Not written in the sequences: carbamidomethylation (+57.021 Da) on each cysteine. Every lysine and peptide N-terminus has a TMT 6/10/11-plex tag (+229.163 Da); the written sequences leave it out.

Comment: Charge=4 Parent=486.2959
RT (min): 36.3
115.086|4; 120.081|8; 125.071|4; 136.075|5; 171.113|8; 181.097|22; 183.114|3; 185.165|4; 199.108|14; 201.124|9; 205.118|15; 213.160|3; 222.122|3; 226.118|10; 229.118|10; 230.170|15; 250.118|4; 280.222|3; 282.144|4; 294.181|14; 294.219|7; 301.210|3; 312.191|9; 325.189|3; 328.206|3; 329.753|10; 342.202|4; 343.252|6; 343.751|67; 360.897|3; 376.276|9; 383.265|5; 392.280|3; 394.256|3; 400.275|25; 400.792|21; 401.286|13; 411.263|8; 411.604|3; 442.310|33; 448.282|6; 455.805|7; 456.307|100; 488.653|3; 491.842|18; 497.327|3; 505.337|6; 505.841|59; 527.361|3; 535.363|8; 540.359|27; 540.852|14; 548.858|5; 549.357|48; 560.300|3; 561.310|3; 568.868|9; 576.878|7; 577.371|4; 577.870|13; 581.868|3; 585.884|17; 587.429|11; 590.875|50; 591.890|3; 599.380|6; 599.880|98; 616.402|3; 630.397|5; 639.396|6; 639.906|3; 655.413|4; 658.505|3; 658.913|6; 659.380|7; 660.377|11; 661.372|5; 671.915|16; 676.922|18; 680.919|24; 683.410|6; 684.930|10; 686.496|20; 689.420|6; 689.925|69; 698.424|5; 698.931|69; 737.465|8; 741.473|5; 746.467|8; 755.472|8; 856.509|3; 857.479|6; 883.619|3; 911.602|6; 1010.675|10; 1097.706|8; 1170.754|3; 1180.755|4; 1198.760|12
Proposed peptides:
  KVPQVSTPTLVEVS	99%
Formula: C82[13C]8H154N18[15N]2O26
Precursor mass error: -0.4 ppm
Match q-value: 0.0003
Precursor neutral mass: 1941.154 Da
Termini: one end was not made by the enzyme
Peak annotations:
205.118  y2
587.429  b1
294.219  b1 2+
686.496  b2
343.751  b2 2+
392.280  b3 2+
911.602  b4
456.307  b4 2+
1010.675  b5
505.841  b5 2+
1097.706  b6
549.357  b6 2+
1198.760  b7
599.880  b7 2+
698.931  b9 2+
755.472  b10 2+
497.327  b5-NH3 2+
1180.755  b7-H2O
590.875  b7-H2O 2+
639.396  b8-H2O 2+
689.925  b9-H2O 2+
746.467  b10-H2O 2+
658.505  a2
1170.754  a7
171.113  int. TP-CO
181.097  int. TP-H2O
185.165  int. LV-CO
199.108  int. TP
201.124  int. VE-CO
213.160  int. LV
226.118  int. PQ
229.118  int. VE
294.181  int. PTL-H2O
312.191  int. PTL
325.189  int. VPQ
342.202  int. LVE
411.263  int. PTLV
230.170  intact tag

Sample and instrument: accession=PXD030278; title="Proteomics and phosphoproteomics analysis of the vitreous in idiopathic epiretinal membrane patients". Source organism: Homo sapiens. Sample details: material: vitreous humor. Digestion of the proteins employed trypsin. Instrument: Orbitrap Exploris 480 (fragmentation by HCD).